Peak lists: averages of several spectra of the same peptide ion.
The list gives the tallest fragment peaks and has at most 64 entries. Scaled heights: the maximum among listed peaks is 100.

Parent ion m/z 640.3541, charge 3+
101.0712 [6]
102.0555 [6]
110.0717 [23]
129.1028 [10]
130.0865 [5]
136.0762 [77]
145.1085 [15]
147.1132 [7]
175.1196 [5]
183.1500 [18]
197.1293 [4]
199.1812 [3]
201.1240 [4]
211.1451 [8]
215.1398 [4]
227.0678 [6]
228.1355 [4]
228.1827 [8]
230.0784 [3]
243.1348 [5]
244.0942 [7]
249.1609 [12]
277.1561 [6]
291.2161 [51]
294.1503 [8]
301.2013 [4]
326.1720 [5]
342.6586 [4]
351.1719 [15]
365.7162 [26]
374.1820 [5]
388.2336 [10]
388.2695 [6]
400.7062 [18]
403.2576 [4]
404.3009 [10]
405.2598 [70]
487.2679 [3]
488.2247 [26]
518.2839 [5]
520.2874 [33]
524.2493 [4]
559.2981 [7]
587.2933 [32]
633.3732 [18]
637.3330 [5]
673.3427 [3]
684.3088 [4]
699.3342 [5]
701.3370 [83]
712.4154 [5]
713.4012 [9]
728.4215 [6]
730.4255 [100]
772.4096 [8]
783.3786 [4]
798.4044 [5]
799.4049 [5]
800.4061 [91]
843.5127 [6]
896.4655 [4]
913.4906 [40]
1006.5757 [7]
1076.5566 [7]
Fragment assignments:
y1 +K[+144.1021] 291.2161
y2 +N 405.2598
y3 +D 520.2874
y4 +L 633.3732
y5 +P 730.4255
y5++ 365.7162
y6 +I 843.5127
y7 +Y 1006.5757
b2 +[+144.1021]-DN 374.1820
b3 +N 488.2247
b4 +V 587.2933
b5 +N 701.3370
b6 +V 800.4061
b7 +I 913.4906
b8 +Y 1076.5566
y2-NH3 388.2336
y5-H2O 712.4154
y5-NH3 713.4012
b5-NH3 684.3088
b6-NH3 783.3786
b7-NH3 896.4655
a4 559.2981
a5 673.3427
a6 772.4096
int(IP-CO) 183.1500
int(IP) 211.1451
int(DN) 230.0784
int(IY-CO) 249.1609
int(IY) 277.1561
int(PLD) 326.1720
Y immonium 136.0762
cleaved tag 145.1085
Peptide candidates:
1. [+144.1021]-DNNVNVIYIPLDNK[+144.1021] 99%
Chemical formula: C80[13C]6H139N21[15N]2O26
Calculated mass: 1918.0404 Da
Explained intensity: 79%
Stretches of unproven order: D1-N2

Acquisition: Species sampled: Plasmodium falciparum. Precursor fragmentation: HCD.